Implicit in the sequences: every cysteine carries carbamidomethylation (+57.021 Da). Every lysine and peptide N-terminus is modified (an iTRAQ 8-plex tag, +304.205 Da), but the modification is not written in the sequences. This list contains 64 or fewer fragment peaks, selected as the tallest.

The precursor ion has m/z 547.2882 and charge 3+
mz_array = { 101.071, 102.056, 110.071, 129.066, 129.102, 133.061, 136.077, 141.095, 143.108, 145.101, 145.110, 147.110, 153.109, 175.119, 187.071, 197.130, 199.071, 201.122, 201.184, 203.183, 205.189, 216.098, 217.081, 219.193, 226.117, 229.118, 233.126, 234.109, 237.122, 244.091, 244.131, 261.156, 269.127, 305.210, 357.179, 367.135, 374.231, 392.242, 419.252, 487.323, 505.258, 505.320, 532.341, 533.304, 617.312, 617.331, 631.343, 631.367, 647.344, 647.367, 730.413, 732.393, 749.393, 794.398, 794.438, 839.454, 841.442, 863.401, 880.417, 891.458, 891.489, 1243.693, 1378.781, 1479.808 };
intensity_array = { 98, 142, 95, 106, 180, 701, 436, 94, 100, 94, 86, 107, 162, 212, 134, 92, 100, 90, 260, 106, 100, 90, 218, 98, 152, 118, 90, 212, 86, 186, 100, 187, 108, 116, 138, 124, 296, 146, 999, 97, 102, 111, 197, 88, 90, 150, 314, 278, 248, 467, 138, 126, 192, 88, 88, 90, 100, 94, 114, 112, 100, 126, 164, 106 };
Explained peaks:
- 101.071: imm(Q)
- 136.077: imm(Y)
- 175.119: y_1
- 305.210: tag ion
- 392.242: b_1
- 487.323: b_2-H2O
- 505.320: b_2
- 631.343: y_5
- 749.393: b_4
- 794.398: y_6
- 891.458: y_7
Candidates:
- SLEDPYSQQIR, probability 99%
Formula: C64[13C]7H114N19[15N]O24
Monoisotopic mass: 1638.8520 Da
Matched intensity: 18%
Cleavages seen: 6 of 10
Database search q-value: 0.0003
From protein: Integrator complex subunit 7 (INTS7, A0ABI7WA24)
Residues: 930-940
Organism: Felis catus
Order taken from the database: E3-D4, S7-I10

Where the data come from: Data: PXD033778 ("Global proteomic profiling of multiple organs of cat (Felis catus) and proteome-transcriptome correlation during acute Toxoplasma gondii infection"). Taxon: Felis catus. The proteins underwent trypsin digestion. Instrument of acquisition: TripleTOF 5600.